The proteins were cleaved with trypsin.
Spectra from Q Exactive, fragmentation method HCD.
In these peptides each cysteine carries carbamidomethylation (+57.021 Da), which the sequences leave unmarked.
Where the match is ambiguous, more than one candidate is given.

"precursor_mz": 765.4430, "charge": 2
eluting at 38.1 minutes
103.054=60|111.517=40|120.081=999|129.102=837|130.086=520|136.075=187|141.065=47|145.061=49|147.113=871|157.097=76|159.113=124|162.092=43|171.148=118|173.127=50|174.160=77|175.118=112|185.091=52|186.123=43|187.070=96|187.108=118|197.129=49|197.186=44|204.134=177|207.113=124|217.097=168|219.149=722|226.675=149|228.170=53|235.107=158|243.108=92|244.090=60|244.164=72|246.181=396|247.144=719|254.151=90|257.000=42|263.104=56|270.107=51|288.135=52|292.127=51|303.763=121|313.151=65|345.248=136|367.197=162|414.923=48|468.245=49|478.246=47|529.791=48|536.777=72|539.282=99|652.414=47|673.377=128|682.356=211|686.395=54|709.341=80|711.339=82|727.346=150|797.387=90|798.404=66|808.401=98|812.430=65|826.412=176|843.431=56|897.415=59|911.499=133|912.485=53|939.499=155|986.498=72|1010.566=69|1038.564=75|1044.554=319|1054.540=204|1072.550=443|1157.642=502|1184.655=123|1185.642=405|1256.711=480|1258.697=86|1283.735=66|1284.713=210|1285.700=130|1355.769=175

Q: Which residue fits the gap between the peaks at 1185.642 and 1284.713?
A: The interval measures 99.071 and matches valine (V), residue mass 99.068.

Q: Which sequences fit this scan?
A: VFVGNRPTNSIVVK, 99%

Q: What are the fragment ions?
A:
120.08  imm F
129.10  y_1-H2O
130.09  y_1-NH3
147.11  y_1
157.10  int VG
219.15  a_2
228.17  y_2-H2O
246.18  y_2
247.14  b_2
313.15  int PTN
345.25  y_3
536.78  b_10^2
673.38  b_6
1044.55  a_10
1054.54  b_10-H2O
1072.55  b_10
1157.64  a_11
1184.66  y_11
1185.64  b_11
1256.71  a_12
1283.74  y_12
1284.71  b_12